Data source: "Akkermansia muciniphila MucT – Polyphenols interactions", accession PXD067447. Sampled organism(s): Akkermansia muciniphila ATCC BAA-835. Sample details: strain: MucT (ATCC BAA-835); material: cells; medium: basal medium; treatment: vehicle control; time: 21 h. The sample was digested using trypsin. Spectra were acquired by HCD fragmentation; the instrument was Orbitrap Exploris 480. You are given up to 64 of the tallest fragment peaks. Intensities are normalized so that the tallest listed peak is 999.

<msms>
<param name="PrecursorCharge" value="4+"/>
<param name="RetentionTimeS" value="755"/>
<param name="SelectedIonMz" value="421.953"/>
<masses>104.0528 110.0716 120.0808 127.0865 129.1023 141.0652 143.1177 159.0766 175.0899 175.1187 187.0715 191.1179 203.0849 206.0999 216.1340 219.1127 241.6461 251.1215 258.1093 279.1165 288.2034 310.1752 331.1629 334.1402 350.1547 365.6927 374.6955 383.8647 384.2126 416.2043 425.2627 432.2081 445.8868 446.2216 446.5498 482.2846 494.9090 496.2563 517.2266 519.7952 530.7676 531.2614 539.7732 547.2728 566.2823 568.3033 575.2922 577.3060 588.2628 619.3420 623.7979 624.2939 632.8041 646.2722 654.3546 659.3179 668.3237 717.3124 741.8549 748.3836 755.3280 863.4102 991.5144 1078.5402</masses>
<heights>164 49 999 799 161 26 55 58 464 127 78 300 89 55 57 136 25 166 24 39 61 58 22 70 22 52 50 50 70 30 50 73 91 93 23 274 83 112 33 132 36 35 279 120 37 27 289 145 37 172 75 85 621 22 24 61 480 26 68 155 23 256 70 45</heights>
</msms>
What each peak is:
y1 +R 175.1187
y2 +L 288.2034
y3 +H 425.2627
y4 +G 482.2846
y4 2+ 241.6461
y5 +H 619.3420
y5 2+ 310.1752
y6 +E 748.3836
y6 2+ 374.6955
y7 +D 863.4102
y7 2+ 432.2081
y8 +K 991.5144
y8 2+ 496.2563
y9 +S 1078.5402
y9 2+ 539.7732
y10 2+ +A 575.2922
y10 3+ 383.8647
y11 2+ +D 632.8041
y12 2+ +A 668.3237
y12 3+ 445.8868
y13 2+ +F 741.8549
y13 3+ 494.9090
b2 +AM 203.0849
b3 +F 350.1547
y6-H2O 2+ 365.6927
y9-H2O 2+ 530.7676
y9-NH3 2+ 531.2614
y10-H2O 2+ 566.2823
y11-H2O 2+ 623.7979
y11-NH3 2+ 624.2939
y12-H2O 2+ 659.3179
a2 175.0899
internal AS-H2O 141.0652
internal AS 159.0766
internal AD 187.0715
internal FA-CO 191.1179
internal SK 216.1340
internal FA 219.1127
internal MF-CO 251.1215
internal ADA 258.1093
internal MF 279.1165
internal SKD 331.1629
internal FAD 334.1402
Imm-M 104.0528
Imm-H 110.0716
Imm-F 120.0808
y12 3+ M+1 446.2216
Likeliest peptide: AMFADASKDEHGHLR
Probability correct: 99%
Other candidates: none
Modifications: none
Calculated mass: 1683.7787 Da
Intensity explained: 79%
Cleavages seen: 13 of 14
Protein's organism: Akkermansia muciniphila
Neutral mass: 1683.783 Da